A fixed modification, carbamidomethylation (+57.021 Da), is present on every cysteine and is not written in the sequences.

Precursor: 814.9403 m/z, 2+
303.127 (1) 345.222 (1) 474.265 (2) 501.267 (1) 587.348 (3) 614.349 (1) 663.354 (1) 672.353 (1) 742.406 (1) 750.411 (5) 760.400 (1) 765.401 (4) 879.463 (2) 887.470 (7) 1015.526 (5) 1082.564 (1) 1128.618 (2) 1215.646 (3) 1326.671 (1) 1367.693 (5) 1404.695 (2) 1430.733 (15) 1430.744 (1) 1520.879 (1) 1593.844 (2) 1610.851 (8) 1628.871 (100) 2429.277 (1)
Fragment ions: y3+ 345.222, y4+ 474.265, y5+ 587.348, y6+ 750.411, y7+ 887.470, y8+ 1015.526, y9+ 1128.618, y10+ 1215.646, y11++ 672.353, y12+ 1430.744, y13++ 765.401, b5+ 501.267, b6+ 614.349, b7+ 742.406, b8+ 879.463, y11-NH3+ 1326.671, y11-H2O++ 663.354, parent+ 1628.871, int(SQS) 303.127
First choice: VVSQSLQHYLELGR
Reliability: almost certain
Mods: none
Calculated monoisotopic mass: 1627.8682 Da
Mass error: -1.3 ppm
Measured neutral mass: 1627.866 Da

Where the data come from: Material from Mus musculus was analysed. Sample details: treatment: proximity-dependent biotinylation of Lima1 interactors; extract: anti-biotin antibody enrichment of biotinylated peptides. The protease used was trypsin. Mass spectrometer used: timsTOF Pro. These are deconvoluted peaks, so an ion of higher charge, the precursor included, can appear at its 1+ m/z.